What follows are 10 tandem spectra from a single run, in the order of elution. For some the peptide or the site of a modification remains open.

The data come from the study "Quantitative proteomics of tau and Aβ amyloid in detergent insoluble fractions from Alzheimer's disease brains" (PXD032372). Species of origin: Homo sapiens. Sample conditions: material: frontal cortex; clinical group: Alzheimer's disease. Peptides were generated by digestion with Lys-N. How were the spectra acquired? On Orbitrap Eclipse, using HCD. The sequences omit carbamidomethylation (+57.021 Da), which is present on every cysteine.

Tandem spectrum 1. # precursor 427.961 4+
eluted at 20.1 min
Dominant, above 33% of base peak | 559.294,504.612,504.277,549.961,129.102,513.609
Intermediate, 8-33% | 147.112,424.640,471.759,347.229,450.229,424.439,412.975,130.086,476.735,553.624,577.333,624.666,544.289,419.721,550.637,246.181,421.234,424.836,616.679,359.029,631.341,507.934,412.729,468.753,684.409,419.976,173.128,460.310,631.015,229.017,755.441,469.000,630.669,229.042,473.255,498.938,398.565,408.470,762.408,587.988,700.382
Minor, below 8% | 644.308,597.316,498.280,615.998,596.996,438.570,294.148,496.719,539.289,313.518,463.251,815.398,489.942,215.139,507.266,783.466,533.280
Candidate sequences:
- KEEQELHDIHSTRS (highly likely)
Peak annotations: 294.148 (y5 2+), 450.229 (y4), 476.735 (y8 2+), 496.719 (b8-NH3 2+), 533.280 (y9 2+), 700.382 (y6), 815.398 (y7)

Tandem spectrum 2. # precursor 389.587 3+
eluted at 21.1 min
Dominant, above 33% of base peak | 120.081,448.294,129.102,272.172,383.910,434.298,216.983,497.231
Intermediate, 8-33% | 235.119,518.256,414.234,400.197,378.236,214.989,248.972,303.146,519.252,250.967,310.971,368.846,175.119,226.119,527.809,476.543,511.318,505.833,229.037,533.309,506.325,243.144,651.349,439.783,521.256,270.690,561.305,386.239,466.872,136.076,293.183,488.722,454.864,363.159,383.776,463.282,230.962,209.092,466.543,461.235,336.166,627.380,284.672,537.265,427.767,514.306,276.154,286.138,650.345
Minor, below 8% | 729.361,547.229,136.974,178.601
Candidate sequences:
- KRVRIIEPR (almost certain)
Peak annotations: 175.119 (y1), 270.690 (b4 2+), 272.172 (y2), 383.776 (b6 2+), 383.910 (p-NH3 3+), 439.783 (b7-NH3 2+), 448.294 (b7 2+), 511.318 (y8-NH3 2+), 514.306 (y4), 627.380 (y5)

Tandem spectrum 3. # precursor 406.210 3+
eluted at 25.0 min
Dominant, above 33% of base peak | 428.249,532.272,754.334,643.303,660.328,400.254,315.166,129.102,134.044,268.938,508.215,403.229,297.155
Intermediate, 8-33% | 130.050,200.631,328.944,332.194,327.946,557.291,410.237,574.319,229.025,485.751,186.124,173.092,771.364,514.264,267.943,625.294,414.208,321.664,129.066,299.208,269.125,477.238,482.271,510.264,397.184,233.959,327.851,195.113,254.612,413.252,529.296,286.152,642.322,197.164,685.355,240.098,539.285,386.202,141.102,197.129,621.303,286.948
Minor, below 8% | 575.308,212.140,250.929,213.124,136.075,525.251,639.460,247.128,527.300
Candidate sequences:
- KGEIEQERID (about even)
- KGEIEQERLD (less likely)
Peak annotations, assuming the first: 134.044 (y1), 186.124 (b2), 247.128 (y2), 286.152 (internal ER), 297.155 (b3-H2O), 315.166 (b3), 321.664 (y5-H2O 2+), 386.202 (y3-NH3), 400.254 (a4), 403.229 (y3), 410.237 (b4-H2O), 414.208 (internal QER), 428.249 (b4), 477.238 (b8-NH3 2+), 485.751 (b8 2+), 514.264 (y4-H2O), 529.296 (a5), 532.272 (y4), 539.285 (b5-H2O), 557.291 (b5), 642.322 (y5-H2O), 643.303 (y5-NH3), 660.328 (y5), 685.355 (b6), 771.364 (y6-H2O)

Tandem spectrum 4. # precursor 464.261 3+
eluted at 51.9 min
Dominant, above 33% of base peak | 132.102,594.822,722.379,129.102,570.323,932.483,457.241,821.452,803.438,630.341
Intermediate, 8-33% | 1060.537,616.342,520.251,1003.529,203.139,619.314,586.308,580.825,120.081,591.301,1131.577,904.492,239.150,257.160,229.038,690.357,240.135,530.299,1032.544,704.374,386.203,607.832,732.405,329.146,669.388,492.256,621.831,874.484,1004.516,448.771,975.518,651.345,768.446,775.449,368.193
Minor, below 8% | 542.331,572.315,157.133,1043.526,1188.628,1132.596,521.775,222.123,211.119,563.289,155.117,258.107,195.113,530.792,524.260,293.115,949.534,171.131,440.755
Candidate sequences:
- KQEALVARYEAL (almost certain)
Peak annotations: 120.081 (b2-H2O 2+), 132.102 (y1), 203.139 (y2), 239.150 (b2-H2O), 240.135 (b2-NH3), 257.160 (b2), 258.107 (internal QE), 293.115 (internal YE), 329.146 (internal QEA), 368.193 (b3-H2O), 386.203 (b3), 448.771 (b8 2+), 457.241 (b4), 520.251 (internal ARYE), 530.299 (b9 2+), 542.331 (a5), 570.323 (b5), 586.308 (b10-NH3 2+), 594.822 (b10 2+), 621.831 (b11-NH3 2+), 630.341 (b11 2+), 651.345 (y5), 669.388 (b6), 704.374 (y6-H2O), 722.379 (y6), 803.438 (y7-H2O), 821.452 (y7), 1188.628 (b10)

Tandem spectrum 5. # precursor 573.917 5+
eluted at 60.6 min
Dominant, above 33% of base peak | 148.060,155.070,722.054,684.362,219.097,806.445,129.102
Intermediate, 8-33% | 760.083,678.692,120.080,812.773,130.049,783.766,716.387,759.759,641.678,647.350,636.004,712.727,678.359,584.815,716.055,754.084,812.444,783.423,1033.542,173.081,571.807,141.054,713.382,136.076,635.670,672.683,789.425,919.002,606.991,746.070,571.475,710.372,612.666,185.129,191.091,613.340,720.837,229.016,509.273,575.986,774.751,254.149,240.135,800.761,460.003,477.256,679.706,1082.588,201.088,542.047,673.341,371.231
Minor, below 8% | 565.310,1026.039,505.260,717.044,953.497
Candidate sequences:
- KIREQNRQDVKSAGPQSQLLASVIAE (highly likely)
Peak annotations: 130.049 (y1-H2O), 148.060 (y1), 201.088 (y2-H2O), 219.097 (y2), 371.231 (internal LASV), 584.815 (b9 2+), 612.666 (b16 3+), 641.678 (b17 3+), 684.362 (b18 3+), 722.054 (b19 3+), 759.759 (b20 3+), 783.423 (b21 3+), 812.444 (b22 3+), 812.773 (b22 3+ iso1), 953.497 (b17-NH3 2+), 1026.039 (b18 2+), 1082.588 (b19 2+)

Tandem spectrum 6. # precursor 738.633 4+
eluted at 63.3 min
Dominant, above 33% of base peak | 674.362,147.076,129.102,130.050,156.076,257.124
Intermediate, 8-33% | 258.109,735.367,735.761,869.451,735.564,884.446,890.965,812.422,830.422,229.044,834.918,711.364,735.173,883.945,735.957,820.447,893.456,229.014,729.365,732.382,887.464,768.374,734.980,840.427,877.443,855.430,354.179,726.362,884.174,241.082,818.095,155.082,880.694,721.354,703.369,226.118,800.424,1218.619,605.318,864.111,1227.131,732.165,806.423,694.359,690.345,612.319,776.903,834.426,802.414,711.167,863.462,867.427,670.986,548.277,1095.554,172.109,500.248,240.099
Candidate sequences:
- KLDSLASDHQKSLEDLKATLNSGPGAQQ (highly likely)
Peak annotations: 130.050 (y1-NH3), 147.076 (y1), 226.118 (internal PGA), 257.124 (y2-H2O), 258.109 (y2-NH3), 354.179 (internal PGAQ), 500.248 (y5), 548.277 (b10 2+), 612.319 (b11 2+), 694.359 (b19 3+), 703.369 (b13-H2O 2+), 768.374 (b14-NH3 2+), 776.903 (b14 2+), 812.422 (b8-H2O), 818.095 (b23 3+), 830.422 (b8), 834.426 (b15 2+), 869.451 (b25 3+), 890.965 (b16 2+), 1095.554 (b10)

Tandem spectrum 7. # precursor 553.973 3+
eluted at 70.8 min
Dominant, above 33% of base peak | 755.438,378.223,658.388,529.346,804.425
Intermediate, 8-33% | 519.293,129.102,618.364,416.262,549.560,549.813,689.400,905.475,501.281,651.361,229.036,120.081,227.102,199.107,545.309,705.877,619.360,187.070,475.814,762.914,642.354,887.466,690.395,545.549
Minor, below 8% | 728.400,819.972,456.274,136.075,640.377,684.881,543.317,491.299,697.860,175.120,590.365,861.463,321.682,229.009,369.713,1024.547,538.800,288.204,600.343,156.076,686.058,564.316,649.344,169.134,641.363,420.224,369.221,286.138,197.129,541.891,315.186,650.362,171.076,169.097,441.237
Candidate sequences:
- KGFSVVADTPELQRI (almost certain)
Peak annotations: 120.081 (Imm-F), 169.097 (b2-NH3), 187.070 (internal AD), 199.107 (internal TP), 227.102 (internal PE), 286.138 (internal VAD), 288.204 (y2), 315.186 (b3-H2O), 369.221 (y6-H2O 2+), 369.713 (y6-NH3 2+), 378.223 (y6 2+), 416.262 (y3), 420.224 (b4), 441.237 (internal TPEL), 491.299 (a5), 501.281 (b5-H2O), 519.293 (b5), 529.346 (y4), 590.365 (a6), 618.364 (b6), 640.377 (y5-H2O), 641.363 (y5-NH3), 658.388 (y5), 689.400 (b7), 755.438 (y6), 804.425 (b8), 887.466 (b9-H2O), 905.475 (b9), 1024.547 (y9-H2O)

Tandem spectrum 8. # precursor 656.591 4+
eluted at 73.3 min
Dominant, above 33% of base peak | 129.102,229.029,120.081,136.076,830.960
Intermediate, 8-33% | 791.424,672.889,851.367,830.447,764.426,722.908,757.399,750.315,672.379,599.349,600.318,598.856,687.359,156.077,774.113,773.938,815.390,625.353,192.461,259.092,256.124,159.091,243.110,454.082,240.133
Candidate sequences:
- KKLLEDRIAEFTTNLTEEEEKS (highly likely)
Peak annotations: 120.081 (Imm-F), 129.102 (b2 2+), 259.092 (internal EE), 598.856 (b10 2+), 625.353 (b16 3+), 672.379 (b11 2+), 722.908 (b12 2+), 750.315 (y6), 764.426 (b13-H2O 2+), 830.447 (b14 2+), 851.367 (y7)

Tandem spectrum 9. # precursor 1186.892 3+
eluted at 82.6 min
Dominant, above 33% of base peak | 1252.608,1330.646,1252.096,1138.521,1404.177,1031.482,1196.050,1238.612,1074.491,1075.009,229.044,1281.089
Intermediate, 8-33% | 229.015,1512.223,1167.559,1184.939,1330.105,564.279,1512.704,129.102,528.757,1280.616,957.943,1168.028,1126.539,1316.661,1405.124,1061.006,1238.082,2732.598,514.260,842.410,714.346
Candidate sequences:
- KQQEEAQAAAAAASAESRDFSGAGGIGVFSESSSVAS (about even)
Peak annotations: 514.260 (b4), 714.346 (b6), 842.410 (b7), 1074.491 (b21 2+), 1126.539 (b11), 1138.521 (b23 2+), 1252.096 (b26 2+), 1252.608 (b26 2+ iso1), 1280.616 (b27 2+)

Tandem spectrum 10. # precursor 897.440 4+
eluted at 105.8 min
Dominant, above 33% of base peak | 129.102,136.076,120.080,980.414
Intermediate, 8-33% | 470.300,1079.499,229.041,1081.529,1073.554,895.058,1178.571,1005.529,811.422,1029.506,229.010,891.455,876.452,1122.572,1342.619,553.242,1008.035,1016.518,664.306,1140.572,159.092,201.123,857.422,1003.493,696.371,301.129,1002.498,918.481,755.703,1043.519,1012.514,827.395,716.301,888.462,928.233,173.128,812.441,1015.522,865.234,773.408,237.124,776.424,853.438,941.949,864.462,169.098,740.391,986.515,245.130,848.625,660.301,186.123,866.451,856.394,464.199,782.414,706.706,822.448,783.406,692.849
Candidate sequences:
- KLLDPEDISVDHPDEKSIITYVVTYYHYFS (highly likely)
Peak annotations: 120.080 (Imm-F), 136.076 (Imm-Y), 470.300 (b4), 553.242 (y4), 716.301 (y5), 811.422 (b7), 980.414 (y7), 1016.518 (b18 2+), 1079.499 (y8), 1178.571 (y9)